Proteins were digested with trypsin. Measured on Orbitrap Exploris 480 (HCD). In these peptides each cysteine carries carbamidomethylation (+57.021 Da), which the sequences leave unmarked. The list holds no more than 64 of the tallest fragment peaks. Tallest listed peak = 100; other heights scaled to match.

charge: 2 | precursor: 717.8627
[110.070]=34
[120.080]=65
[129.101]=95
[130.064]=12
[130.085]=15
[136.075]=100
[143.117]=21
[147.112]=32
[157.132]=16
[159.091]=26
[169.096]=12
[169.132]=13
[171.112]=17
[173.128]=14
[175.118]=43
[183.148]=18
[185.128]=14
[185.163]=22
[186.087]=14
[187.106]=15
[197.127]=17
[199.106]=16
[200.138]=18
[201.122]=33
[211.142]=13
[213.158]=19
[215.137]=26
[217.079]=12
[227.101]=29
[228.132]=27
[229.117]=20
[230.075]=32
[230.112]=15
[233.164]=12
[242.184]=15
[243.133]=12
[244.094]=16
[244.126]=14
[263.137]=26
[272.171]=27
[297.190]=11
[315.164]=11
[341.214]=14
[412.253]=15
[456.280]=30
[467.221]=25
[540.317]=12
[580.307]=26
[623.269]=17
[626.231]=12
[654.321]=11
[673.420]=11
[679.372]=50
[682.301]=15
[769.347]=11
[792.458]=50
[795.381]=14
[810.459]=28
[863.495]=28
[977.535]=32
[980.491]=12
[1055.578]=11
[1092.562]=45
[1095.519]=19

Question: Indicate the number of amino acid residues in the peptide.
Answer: Number of residues: 13.

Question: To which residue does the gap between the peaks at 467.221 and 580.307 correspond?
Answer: The difference is 113.086, which corresponds to leucine or isoleucine (L/I), residue mass 113.084.

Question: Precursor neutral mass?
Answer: 1433.711 Da, obtained as 2 × (m/z − 1.00728).

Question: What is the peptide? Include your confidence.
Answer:
* GGDLDNAIVIYER: 99%

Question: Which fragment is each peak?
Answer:
immonium Y: 136.075
y1: 175.118
b3: 230.075
y3: 467.221
y4: 580.307
y5: 679.372
y6: 792.458
y7: 863.495
y8: 977.535
y9: 1092.562

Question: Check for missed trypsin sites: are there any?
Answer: None were missed.

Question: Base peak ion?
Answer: At m/z 136.075 the ion is immonium Y, which denotes the immonium ion of tyrosine.